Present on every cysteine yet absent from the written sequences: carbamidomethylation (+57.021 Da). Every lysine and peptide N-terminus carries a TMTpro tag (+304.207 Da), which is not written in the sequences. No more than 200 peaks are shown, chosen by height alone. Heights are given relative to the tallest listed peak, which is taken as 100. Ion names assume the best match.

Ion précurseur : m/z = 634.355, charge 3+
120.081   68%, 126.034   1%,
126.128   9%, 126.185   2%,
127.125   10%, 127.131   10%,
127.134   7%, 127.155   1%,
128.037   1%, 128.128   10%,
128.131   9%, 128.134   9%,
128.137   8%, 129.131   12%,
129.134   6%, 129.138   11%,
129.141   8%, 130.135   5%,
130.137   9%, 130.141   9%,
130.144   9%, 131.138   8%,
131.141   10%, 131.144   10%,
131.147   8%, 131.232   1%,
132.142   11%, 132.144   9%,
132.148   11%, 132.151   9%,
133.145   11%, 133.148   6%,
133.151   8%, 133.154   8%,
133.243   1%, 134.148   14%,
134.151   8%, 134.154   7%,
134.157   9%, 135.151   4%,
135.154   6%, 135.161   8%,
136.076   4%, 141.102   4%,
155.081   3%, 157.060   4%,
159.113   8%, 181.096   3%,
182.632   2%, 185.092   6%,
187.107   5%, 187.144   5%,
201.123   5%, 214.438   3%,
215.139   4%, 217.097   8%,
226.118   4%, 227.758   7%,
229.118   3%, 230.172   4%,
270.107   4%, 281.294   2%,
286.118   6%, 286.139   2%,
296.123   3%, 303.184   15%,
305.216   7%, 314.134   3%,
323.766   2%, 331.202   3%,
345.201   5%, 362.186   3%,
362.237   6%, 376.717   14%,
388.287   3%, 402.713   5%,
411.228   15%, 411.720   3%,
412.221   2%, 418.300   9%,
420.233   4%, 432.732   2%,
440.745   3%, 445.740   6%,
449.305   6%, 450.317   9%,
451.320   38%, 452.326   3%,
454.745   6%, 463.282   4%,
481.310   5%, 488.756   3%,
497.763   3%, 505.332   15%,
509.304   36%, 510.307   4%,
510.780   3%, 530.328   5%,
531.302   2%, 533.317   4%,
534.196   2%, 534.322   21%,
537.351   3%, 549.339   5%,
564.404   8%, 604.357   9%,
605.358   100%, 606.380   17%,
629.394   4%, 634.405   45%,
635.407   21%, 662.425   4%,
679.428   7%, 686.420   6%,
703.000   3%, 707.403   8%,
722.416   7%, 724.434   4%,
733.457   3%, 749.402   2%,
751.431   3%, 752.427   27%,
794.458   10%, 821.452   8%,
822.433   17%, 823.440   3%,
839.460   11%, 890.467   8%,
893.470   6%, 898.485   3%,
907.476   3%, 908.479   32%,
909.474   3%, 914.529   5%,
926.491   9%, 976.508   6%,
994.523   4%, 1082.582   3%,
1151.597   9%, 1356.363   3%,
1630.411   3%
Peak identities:
m/z 451.320: y1 +K
m/z 564.404: y2 +I
m/z 679.428: y3 +D
m/z 794.458: y4 +D
m/z 362.237: b1 +G
m/z 509.304: b2 +F
m/z 707.403: b4 +PT
m/z 822.433: b5 +D
m/z 893.470: b6 +A
m/z 994.523: b7 +T
m/z 976.508: b7-H2O
m/z 481.310: a2
m/z 296.123: internal PTD-H2O
m/z 314.134: internal PTD
m/z 120.081: imm F
m/z 305.216: intact tag
m/z 126.128: reporter
m/z 127.125: reporter
m/z 127.131: reporter
m/z 127.134: reporter
m/z 128.128: reporter
m/z 128.131: reporter
m/z 128.134: reporter
m/z 128.137: reporter
m/z 129.131: reporter
m/z 129.134: reporter
m/z 129.138: reporter
m/z 129.141: reporter
m/z 130.135: reporter
m/z 130.137: reporter
m/z 130.141: reporter
m/z 130.144: reporter
m/z 131.138: reporter
m/z 131.141: reporter
m/z 131.144: reporter
m/z 131.147: reporter
m/z 132.142: reporter
m/z 132.144: reporter
m/z 132.148: reporter
m/z 132.151: reporter
m/z 133.145: reporter
m/z 133.148: reporter
m/z 133.151: reporter
m/z 133.154: reporter
m/z 134.148: reporter
m/z 134.151: reporter
m/z 134.154: reporter
m/z 134.157: reporter
m/z 135.151: reporter
m/z 135.154: reporter
m/z 135.161: reporter
m/z 452.326: y1 13C
m/z 510.307: b2 13C
m/z 823.440: b5 13C
Candidate: GFPTDATLDDIK
How sure: secure, 99%
Elemental formula: C73[13C]14H139N15[15N]4O27 | Monoisotopic mass: 1900.0439 Da | Bonds covered: 10 of 11 | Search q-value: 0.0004 | Source protein: Lupus La protein (SSB, P05455) | Position in protein: 117-128 | Organism: Homo sapiens

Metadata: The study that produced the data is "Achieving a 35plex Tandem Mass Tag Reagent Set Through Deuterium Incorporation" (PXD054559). The specimen is from Homo sapiens. Sample conditions: material: cells. Protease: trypsin. Precursors were fragmented using HCD.